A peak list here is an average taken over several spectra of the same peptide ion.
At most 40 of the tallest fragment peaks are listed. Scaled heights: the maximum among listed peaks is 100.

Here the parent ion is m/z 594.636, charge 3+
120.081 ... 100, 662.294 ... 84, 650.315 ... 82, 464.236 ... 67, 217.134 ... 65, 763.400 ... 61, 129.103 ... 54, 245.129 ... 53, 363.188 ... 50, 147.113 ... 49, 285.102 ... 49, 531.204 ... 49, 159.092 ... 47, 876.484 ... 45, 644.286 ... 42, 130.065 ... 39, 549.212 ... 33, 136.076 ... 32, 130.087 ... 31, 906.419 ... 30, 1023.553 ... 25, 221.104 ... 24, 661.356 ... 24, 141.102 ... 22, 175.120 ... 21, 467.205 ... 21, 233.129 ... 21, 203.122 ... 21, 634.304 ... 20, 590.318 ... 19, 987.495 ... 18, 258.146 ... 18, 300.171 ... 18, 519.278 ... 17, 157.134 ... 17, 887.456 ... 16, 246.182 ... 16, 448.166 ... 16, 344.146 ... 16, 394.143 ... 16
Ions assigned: y1 +K 147.113 | y3 +SE 363.188 | y4 +T 464.236 | y5 +W 650.315 | y6 +L 763.400 | y7 +L 876.484 | y8 +F 1023.553 | b2 +HM(+15.99) 285.102 | b3 +Y 448.166 | b4 +T 549.212 | b5 +I 662.294 | b7 +PF 906.419 | y1-H2O 129.103 | y1-NH3 130.087 | y2-H2O 258.146 | b2-CH4SO 221.104 | b4-H2O 531.204 | b5-H2O 644.286 | a5 634.304 | internal PF-CO 217.134 | internal PF 245.129 | internal LW 300.171 | Imm-F 120.081 | Imm-Y 136.076 | Imm-W 159.092
Top hit: HM(+15.99)YTIPFLLWTSEK (confidence 0.99)
Bond coverage: 11 of 13
Protein: Phosphoethanolamine transferase EptC (eptC, P0CB39)
Position in protein: 485-498
Organism: Escherichia coli

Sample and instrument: Sample origin: Escherichia coli. Fragmentation by HCD.